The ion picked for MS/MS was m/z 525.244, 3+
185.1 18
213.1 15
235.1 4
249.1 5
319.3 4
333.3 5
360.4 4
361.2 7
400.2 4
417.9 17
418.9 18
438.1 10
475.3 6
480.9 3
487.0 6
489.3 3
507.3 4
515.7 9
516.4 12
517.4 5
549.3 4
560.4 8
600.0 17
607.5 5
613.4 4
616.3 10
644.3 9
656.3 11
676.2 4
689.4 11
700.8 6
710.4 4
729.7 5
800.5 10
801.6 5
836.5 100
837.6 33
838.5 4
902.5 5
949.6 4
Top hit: DFITHSYPHDWR
Probability correct: 90%
Cleavages seen: 6 of 11 | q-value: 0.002 | Source protein: Isoleucine--tRNA ligase (ileS, A6QG93) | Position in protein: 388-399 | Neutral mass: 1572.710 Da | Specificity: one end was not made by the enzyme | Stretches of unproven order: D1-F2, H5-Y7, H9-D10, W11-R12
Ions assigned:
185.1 18 ?
213.1 15 ?
235.1 4 a2
249.1 5 ?
319.3 4 ?
333.3 5 ?
360.4 4 ?
361.2 7 y2
400.2 4 ?
417.9 17 ?
418.9 18 ?
438.1 10 y10+++
475.3 6 ?
480.9 3 ?
487.0 6 ?
489.3 3 ?
507.3 4 ?
515.7 9 ?
516.4 12 ?
517.4 5 ?
549.3 4 y8++
560.4 8 ?
600.0 17 y9++
607.5 5 b10++
613.4 4 y4
616.3 10 ?
644.3 9 ?
656.3 11 y10++
676.2 4 ?
689.4 11 ?
700.8 6 ?
710.4 4 y5
729.7 5 ?
800.5 10 ?
801.6 5 ?
836.5 100 ?
837.6 33 ?
838.5 4 ?
902.5 5 ?
949.6 4 ?

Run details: Species sampled: Staphylococcus aureus subsp. aureus str. Newman. Peptides were produced with trypsin as the protease. Fragments were measured at unit resolution, so match them within 0.5 m/z.